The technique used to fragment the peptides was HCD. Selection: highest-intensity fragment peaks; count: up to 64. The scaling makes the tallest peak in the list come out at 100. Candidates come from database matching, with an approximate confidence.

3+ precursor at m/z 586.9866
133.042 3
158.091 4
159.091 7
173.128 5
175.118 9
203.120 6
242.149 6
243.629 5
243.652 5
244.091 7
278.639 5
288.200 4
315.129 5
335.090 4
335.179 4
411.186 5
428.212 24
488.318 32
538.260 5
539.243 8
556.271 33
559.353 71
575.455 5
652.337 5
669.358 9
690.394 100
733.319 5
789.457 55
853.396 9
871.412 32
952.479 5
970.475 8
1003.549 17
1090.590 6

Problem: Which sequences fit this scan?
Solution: QDALQISDVVMASLLR
Reliability: very strong

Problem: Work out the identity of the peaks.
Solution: y1-NH3 = 158.091 | y1 = 175.118 | LQ internal = 242.149 | b2 = 244.091 | y2 = 288.200 | b3 = 315.129 | b4-NH3 = 411.186 | b4 = 428.212 | y4 = 488.318 | b5-H2O = 538.260 | b5-NH3 = 539.243 | b5 = 556.271 | y5 = 559.353 | b6-NH3 = 652.337 | b6 = 669.358 | y6 = 690.394 | y7 = 789.457 | b8-H2O = 853.396 | b8 = 871.412 | b9-H2O = 952.479 | b9 = 970.475 | y9 = 1003.549 | y10 = 1090.590

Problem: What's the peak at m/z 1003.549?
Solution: That peak, m/z 1003.549, is y9: the last 9 residues (DVVMASLLR), charge 1+.

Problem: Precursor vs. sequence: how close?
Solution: +1.9 ppm, based on a calculated m/z of 586.9855.

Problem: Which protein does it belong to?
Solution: Importin subunit beta-1 (KPNB1, Q14974), residues 598 to 613.

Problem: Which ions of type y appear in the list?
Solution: y1, y2, y4, y5, y6, y7, y9 and y10.